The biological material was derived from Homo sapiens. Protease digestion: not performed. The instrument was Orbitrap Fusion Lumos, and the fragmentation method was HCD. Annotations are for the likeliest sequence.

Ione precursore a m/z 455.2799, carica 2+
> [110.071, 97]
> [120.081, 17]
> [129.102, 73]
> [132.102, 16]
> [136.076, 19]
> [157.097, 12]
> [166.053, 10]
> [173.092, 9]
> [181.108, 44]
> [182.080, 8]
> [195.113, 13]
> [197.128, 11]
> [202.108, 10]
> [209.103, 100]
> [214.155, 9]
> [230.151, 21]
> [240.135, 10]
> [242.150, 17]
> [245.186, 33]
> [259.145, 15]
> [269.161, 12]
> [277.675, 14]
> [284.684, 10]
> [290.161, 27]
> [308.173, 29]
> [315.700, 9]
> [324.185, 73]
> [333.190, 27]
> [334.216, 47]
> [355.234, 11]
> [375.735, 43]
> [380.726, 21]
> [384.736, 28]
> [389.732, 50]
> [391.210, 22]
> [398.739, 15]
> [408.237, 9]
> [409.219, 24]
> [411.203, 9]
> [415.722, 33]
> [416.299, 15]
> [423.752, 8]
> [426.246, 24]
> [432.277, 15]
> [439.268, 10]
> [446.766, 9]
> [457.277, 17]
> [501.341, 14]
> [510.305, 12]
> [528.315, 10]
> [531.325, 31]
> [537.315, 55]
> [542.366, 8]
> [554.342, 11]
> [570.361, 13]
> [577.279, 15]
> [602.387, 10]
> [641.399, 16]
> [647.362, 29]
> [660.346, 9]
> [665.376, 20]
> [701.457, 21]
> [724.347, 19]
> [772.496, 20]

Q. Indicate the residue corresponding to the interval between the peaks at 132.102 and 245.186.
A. Observed 113.084, residue mass 113.084, matched to leucine or isoleucine (L/I).

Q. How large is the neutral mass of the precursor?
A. 908.545 Da, i.e. (m/z − 1.00728) × 2.

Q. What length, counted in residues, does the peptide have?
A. Length: 8 residues.

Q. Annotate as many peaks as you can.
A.
b2	209.103
imm H	110.071
b6-H2O++	324.185
b5	537.315
b7++	389.732
a2	181.108
y2	245.186
b6-H2O	647.362
b3	308.173
b3-H2O	290.161
b6++	333.190
b4	409.219
b4-H2O	391.210
y6	701.457
internal TK	230.151
b7-H2O++	380.726
y7	772.496
b6	665.376
internal QL	242.150
internal VTKQ	457.277
y1	132.102
y4	501.341
b5++	269.161
y3-H2O	355.234
y5	602.387
internal QL-CO	214.155
precursor-NH3++	446.766

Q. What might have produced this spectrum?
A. HAVTKQLL
Estimated confidence: confident, 99%
Other contenders: -